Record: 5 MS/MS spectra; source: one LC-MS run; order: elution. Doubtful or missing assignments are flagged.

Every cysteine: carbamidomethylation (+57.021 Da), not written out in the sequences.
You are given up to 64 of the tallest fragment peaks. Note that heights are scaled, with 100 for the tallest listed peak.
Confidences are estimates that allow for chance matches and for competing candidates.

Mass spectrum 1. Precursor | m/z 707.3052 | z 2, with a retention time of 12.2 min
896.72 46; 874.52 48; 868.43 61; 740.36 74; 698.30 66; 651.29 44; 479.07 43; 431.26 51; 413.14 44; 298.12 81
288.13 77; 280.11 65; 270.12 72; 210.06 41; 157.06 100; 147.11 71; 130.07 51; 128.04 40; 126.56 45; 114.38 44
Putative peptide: no reliable match

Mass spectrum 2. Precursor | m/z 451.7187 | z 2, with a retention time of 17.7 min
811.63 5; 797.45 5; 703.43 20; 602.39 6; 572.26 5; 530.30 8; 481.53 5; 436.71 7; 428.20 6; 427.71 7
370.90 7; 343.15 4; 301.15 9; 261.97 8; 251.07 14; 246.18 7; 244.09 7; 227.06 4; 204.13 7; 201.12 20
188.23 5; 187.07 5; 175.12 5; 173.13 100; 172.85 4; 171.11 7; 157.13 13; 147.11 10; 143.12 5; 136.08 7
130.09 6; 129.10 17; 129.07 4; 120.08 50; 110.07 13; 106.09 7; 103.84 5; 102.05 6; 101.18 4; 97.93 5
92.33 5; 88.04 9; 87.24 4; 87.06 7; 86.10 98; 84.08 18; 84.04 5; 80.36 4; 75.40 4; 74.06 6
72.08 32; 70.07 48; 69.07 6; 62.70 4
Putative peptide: unidentified

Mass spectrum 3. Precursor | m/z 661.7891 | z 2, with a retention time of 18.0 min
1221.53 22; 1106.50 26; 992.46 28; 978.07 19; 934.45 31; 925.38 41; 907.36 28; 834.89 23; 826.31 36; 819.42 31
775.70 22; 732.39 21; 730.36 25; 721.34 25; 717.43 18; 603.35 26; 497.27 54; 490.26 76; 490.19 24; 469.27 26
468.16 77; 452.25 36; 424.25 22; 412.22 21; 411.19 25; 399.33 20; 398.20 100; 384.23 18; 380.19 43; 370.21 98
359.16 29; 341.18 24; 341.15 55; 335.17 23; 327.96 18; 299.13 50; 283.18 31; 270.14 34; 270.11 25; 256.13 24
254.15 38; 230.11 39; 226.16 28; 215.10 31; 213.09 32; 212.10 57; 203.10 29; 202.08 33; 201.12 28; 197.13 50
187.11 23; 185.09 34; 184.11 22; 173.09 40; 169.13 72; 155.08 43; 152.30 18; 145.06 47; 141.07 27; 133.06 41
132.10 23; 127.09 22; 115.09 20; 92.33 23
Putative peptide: no peptide assigned
Part of the spectrum fits: VDDGDSEISLDR (2+, m/z 660.80): 215.10: b2 | 490.26: y4 | 603.35: y5 | 732.39: y6 | 819.42: y7 | 934.45: y8 | 1106.50: y10 | 1221.53: y11

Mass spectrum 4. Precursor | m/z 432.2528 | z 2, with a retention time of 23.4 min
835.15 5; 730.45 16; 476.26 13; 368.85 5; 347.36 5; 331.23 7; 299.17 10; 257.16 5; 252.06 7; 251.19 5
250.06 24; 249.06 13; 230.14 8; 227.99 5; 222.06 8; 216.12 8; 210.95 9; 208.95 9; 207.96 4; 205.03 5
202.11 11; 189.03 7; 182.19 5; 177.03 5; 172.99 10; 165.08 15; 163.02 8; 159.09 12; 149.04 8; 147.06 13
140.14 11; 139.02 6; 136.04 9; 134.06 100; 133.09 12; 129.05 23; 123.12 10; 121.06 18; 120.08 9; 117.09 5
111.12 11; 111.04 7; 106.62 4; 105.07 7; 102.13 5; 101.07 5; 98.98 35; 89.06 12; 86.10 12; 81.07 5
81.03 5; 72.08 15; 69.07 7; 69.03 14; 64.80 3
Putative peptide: no peptide assigned

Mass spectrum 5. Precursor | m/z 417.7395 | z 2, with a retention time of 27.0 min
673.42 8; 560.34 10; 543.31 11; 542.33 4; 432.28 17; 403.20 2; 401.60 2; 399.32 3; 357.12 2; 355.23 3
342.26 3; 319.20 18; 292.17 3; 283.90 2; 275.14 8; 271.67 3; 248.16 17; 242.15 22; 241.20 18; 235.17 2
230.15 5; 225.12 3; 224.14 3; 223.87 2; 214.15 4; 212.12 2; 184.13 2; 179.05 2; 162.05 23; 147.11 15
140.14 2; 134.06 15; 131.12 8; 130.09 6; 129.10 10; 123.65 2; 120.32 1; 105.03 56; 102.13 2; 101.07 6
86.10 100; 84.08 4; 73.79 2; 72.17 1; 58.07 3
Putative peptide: no peptide assigned

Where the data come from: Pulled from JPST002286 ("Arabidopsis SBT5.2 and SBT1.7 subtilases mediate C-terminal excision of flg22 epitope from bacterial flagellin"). Conditions of this sample: organism: Arabidopsis thaliana; strain: Columbia; material: native 2D gel piece of submerged culture medium; genotype: wild type; medium: B5 liquid medium with 1% sucrose; extract: in-gel Lys-C/trypsin digest. For digestion, trypsin was used. Spectra from Q Exactive, fragmentation method HCD.